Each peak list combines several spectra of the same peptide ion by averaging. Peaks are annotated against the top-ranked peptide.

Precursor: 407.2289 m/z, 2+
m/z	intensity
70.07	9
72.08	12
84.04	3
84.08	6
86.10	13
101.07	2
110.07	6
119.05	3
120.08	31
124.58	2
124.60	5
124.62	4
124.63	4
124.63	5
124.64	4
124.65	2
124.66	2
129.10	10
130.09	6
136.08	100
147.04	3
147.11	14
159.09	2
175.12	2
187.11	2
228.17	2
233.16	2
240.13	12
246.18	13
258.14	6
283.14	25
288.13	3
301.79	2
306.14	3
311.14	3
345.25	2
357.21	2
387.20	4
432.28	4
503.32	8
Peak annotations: 136.08 Imm-Y; 120.08 Imm-F; 283.14 a2; 147.11 y1; 246.18 y2; 72.08 Imm-V; 240.13 internal ASV-H2O; 129.10 y1-H2O; 503.32 y5; 130.09 y1-NH3; 84.08 Imm-K-NH3; 258.14 internal ASV; 432.28 y4; 311.14 b2; 288.13 internal FAS-H2O; 306.14 internal FAS; 357.21 internal ASVV; 345.25 y3; 187.11 internal SV; 228.17 y2-H2O
Interpretation: YFASVVK - near certain, 99%
Molecular formula: C40H60N8O10
Source protein: Cell division coordinator CpoB (cpoB, P45955)
Location: 202-208
Order not shown by the fragments: Y1-F2

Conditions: Sample species: Escherichia coli. Ions fragmented via HCD.